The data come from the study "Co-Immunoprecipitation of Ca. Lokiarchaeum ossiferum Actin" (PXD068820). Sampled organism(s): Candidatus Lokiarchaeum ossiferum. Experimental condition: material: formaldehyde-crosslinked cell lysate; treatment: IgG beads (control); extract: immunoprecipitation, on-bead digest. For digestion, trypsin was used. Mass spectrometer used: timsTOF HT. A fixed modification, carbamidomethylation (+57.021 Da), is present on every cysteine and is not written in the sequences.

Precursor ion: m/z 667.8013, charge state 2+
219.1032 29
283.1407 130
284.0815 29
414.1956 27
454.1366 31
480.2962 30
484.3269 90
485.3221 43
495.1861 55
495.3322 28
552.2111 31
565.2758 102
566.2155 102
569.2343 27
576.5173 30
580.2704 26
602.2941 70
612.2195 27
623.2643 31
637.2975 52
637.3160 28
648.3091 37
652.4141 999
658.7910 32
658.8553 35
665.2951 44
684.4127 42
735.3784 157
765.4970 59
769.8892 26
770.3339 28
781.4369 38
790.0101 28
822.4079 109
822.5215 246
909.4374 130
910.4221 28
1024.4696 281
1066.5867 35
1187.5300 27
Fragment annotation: [(283.1407, "a2"), (495.1861, "b4-H2O"), (565.2758, "y4"), (658.7910, "parent-H2O++"), (735.3784, "y6"), (770.3339, "b7"), (822.4079, "y7"), (909.4374, "y8"), (1024.4696, "y9"), (1187.5300, "y10")]
Putative peptide: FYDSSGIEFNR
ID confidence: 99%
Also possible: nothing close
Theoretical neutral mass: 1333.5939 Da | Precursor error: -4.4 ppm | Matched intensity: 31% | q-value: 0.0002 | Protein: Phosphoglucomutase/phosphomannomutase (NEF87_004030, A0ABY6HW59) | Organism: Candidatus Lokiarchaeum | Neutral mass: 1333.588 Da